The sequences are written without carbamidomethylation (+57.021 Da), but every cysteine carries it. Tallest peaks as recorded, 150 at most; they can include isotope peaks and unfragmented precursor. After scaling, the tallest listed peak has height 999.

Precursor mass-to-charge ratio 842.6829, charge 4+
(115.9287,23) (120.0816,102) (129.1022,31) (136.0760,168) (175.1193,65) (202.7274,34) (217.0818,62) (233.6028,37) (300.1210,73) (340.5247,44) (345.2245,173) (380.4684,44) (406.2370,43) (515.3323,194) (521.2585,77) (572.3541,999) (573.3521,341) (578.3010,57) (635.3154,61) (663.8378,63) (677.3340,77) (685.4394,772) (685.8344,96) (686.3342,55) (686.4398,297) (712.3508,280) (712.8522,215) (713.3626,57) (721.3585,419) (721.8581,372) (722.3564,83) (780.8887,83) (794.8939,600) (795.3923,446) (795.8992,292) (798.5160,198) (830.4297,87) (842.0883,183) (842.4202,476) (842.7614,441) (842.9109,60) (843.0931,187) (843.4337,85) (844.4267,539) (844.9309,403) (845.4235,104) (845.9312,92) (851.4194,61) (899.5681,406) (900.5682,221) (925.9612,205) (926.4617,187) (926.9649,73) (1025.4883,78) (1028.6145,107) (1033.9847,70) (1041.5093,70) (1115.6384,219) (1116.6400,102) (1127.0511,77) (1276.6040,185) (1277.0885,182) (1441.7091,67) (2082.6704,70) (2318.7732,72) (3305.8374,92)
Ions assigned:
ion	m/z
y1 +R	175.1193
y3 +GL	345.2245
y5 +GL	515.3323
y6 +G	572.3541
y7 +L	685.4394
y8 +I	798.5160
y9 +T	899.5681
y10 +E	1028.6145
y11 +S	1115.6384
b9	1041.5093
b9^2	521.2585
b11^2 +ID	635.3154
b12^2 +T	685.8344
b13 +A	1441.7091
b13^2	721.3585
b14^2 +F	794.8939
b15^2 +V	844.4267
b16^2 +Y	925.9612
b18^2 +SE	1033.9847
b12-NH3^2	677.3340
b13-H2O^2	712.3508
b18-NH3^2	1025.4883
b23-NH3^2	1276.6040
int(DT)	217.0818
immonium F	120.0816
immonium Y	136.0760
y6 isotope	573.3521
b12^2 isotope	686.3342
y7 isotope	686.4398
b13-H2O^2 isotope	712.8522
b13^2 isotope	721.8581
b13^2 2nd isotope	722.3564
b14^2 isotope	795.3923
b14^2 2nd isotope	795.8992
b15^2 isotope	844.9309
y9 isotope	900.5682
b16^2 isotope	926.4617
b16^2 2nd isotope	926.9649
y11 isotope	1116.6400
Top hit: AFLERGHTEIDTAFVYSEGQSETILGGLGLR at M+1 (80%); AFLERGHTEIDTAFLYSDGQSETILGGLGLR at M+1 (5%)

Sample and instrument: This one is from Homo sapiens. The peptides result from digestion with trypsin. Fragmented by HCD.